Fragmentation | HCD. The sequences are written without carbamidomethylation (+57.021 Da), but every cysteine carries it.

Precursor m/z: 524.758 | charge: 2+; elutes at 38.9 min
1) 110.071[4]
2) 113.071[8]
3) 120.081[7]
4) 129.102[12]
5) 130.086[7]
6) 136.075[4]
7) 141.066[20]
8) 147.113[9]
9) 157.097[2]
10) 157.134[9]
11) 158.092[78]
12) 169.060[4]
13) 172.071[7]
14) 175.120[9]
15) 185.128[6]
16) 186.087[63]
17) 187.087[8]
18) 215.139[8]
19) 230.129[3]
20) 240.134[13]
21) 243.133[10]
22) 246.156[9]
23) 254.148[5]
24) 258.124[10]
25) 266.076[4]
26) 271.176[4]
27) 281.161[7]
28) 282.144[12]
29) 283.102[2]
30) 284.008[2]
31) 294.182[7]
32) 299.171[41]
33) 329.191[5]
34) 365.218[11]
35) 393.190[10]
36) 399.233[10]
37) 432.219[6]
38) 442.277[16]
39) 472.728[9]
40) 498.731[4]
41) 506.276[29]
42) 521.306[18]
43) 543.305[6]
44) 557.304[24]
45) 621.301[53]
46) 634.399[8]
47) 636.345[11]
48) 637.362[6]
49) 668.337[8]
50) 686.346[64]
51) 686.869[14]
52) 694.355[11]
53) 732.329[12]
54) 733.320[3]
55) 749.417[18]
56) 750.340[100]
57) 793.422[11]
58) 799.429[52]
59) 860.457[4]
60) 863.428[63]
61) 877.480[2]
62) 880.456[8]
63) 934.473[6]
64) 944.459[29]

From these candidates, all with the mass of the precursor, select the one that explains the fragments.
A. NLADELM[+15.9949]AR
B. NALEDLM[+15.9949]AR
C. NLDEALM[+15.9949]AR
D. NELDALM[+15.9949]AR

Candidate B. Matches (b and y ions) = 7 for A, 11 for B, 5 for C and 5 for D.

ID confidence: confident, 99%
Peak annotations: 157.134 -> int AL-CO, 158.092 -> a2, 169.060 -> b2-NH3, 175.120 -> y1, 185.128 -> int AL, 186.087 -> b2, 215.139 -> int LE-CO, 243.133 -> int LE, 246.156 -> y2, 271.176 -> a3, 281.161 -> b3-H2O, 282.144 -> b3-NH3, 299.171 -> b3, 329.191 -> y3-CH4SO, 393.190 -> y3, 432.219 -> y7^2, 442.277 -> y4-CH4SO, 506.276 -> y4, 557.304 -> y5-CH4SO, 621.301 -> y5, 686.346 -> y6-CH4SO, 732.329 -> y6-H2O, 733.320 -> y6-NH3, 750.340 -> y6, 799.429 -> y7-CH4SO, 863.428 -> y7, 934.473 -> y8